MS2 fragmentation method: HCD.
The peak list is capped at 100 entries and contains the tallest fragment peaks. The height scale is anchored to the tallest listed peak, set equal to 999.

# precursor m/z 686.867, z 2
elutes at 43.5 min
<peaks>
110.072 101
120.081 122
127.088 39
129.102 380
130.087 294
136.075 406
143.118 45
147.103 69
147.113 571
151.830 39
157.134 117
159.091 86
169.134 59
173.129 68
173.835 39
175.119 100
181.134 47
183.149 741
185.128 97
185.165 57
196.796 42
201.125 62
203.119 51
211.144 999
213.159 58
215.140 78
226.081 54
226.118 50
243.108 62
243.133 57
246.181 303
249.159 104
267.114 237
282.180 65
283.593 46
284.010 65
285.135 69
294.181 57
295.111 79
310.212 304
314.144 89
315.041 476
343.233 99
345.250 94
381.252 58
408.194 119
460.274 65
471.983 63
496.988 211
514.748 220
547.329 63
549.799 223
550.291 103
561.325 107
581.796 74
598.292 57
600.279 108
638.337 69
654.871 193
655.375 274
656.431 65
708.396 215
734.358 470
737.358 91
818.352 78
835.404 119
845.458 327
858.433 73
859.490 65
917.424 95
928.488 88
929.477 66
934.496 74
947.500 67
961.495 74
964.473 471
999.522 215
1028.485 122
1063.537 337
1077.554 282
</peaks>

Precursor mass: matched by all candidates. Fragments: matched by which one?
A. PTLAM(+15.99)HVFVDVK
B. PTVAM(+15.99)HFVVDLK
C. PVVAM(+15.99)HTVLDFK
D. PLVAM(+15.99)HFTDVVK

Option D, PLVAM(+15.99)HFTDVVK. Matching the b and y ions to the spectrum gives 4 for A, 2 for B, 4 for C and 15 for D.

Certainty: 0.99
Peak annotations:
110.07,Imm-H
120.08,Imm-F
129.10,y1-H2O
130.09,y1-NH3
147.11,y1
183.15,a2
185.17,internal-LV-CO
211.14,b2
213.16,internal-LV
246.18,y2
285.14,internal-HF
310.21,b3
345.25,y3
381.25,b4
460.27,y4
514.75,b9 2+
549.80,y10-CH4SO 2+
561.33,y5
581.80,y10 2+
638.34,y11 2+
654.87,precursor-CH4SO 2+
655.38,precursor-CH4SO 2+ isotope
708.40,y6
845.46,y7
928.49,y8-CH4SO
999.52,y9-CH4SO
1028.49,b9
1063.54,y9